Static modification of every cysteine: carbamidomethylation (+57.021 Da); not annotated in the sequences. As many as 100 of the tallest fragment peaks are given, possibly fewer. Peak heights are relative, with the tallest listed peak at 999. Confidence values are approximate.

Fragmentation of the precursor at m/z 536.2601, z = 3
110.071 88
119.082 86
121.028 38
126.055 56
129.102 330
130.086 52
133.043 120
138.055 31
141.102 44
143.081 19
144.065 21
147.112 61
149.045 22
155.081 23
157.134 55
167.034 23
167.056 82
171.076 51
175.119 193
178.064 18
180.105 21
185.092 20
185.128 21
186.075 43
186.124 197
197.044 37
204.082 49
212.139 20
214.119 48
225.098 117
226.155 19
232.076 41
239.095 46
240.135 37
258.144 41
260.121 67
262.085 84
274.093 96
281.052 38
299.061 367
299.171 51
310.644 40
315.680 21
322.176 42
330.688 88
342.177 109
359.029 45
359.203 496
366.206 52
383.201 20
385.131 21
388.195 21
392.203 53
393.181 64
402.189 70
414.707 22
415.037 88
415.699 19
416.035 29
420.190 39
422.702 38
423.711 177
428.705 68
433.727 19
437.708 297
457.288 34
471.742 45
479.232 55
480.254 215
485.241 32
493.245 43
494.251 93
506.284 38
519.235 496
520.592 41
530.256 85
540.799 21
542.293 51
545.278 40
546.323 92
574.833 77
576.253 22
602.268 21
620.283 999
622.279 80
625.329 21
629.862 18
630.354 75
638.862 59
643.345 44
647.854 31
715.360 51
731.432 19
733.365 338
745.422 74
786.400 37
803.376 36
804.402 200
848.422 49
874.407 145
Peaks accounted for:
* 133.043 = C(cam) immonium
* 143.081 = a(2)
* 157.134 = AL-CO internal
* 171.076 = b(2)
* 175.119 = y(1)
* 180.105 = y(3)++
* 185.092 = PS internal
* 185.128 = AL internal
* 186.124 = GK internal
* 204.082 = CA-CO internal
* 232.076 = CA internal
* 260.121 = y(4)++
* 262.085 = TC internal
* 299.171 = b(3)
* 310.644 = y(5)++
* 322.176 = b(6)++
* 342.177 = y(3)-NH3
* 359.203 = y(3)
* 393.181 = b(7)-H2O++
* 402.189 = b(7)++
* 428.705 = b(8)-H2O++
* 437.708 = b(8)++
* 485.241 = b(9)-H2O++
* 494.251 = b(9)++
* 519.235 = y(4)
* 530.256 = p-H2O+++
* 542.293 = b(5)
* 602.268 = y(5)-H2O
* 620.283 = y(5)
* 625.329 = b(6)-H2O
* 643.345 = b(6)
* 715.360 = y(6)-H2O
* 733.365 = y(6)
* 786.400 = y(7)-H2O
* 803.376 = b(7)
* 804.402 = y(7)
* 874.407 = b(8)
Top candidate: [+26.0157]-SGKKDTCALTCPSR
Estimated confidence: 85%
Modified residues: an acetaldehyde adduct on the N-terminus | Theoretical neutral mass: 1605.7603 Da | Error: -1.1 ppm | Intensity explained: 56% | Backbone bonds with an ion: 10 of 13 | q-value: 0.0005 | Species: Homo sapiens | Order not shown by the fragments: S1-G2, K4-D5, P12-S13

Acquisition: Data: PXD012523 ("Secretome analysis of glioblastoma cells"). The sample derives from Homo sapiens. Sample conditions: strain: LN308 glioblastoma cell line; material: conditioned medium (secretome); medium: serum-free DMEM; extract: ethanol-precipitated proteins, tryptic digest. The proteins had been digested by trypsin. The instrument in this experiment was Q Exactive; ions were fragmented by HCD.